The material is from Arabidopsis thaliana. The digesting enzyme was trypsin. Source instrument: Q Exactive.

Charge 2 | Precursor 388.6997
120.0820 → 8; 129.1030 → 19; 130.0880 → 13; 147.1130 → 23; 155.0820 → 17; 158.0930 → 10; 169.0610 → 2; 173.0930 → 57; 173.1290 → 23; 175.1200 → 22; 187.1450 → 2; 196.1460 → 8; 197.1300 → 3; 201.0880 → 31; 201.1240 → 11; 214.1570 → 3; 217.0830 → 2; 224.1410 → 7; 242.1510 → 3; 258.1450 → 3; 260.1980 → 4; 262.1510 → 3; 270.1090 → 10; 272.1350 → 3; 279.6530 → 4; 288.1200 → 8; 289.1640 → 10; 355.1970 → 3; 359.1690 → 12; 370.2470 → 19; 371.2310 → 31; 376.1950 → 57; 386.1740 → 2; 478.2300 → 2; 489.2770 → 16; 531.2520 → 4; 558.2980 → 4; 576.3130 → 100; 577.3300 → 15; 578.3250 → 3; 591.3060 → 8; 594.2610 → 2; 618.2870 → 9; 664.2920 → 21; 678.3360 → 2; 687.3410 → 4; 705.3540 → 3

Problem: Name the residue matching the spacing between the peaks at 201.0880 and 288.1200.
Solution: Taking the difference yields 87.0320, in agreement with serine (S), residue mass 87.0320.

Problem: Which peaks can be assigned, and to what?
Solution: [(158.0930, "y(1)-NH3"), (173.0930, "a(2)"), (173.1290, "internal SL-CO"), (175.1200, "y(1)"), (201.0880, "b(2)"), (201.1240, "internal SL"), (217.0830, "internal ES"), (258.1450, "internal LSG"), (270.1090, "b(3)-H2O"), (272.1350, "y(3)-NH3"), (279.6530, "y(6)-H2O 2+"), (288.1200, "b(3)"), (289.1640, "y(3)"), (359.1690, "y(4)-NH3"), (376.1950, "y(4)"), (489.2770, "y(5)"), (558.2980, "y(6)-H2O"), (576.3130, "y(6)"), (687.3410, "y(7)-H2O"), (705.3540, "y(7)")]

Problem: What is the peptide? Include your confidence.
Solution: AESLSGGR (prob. 99%)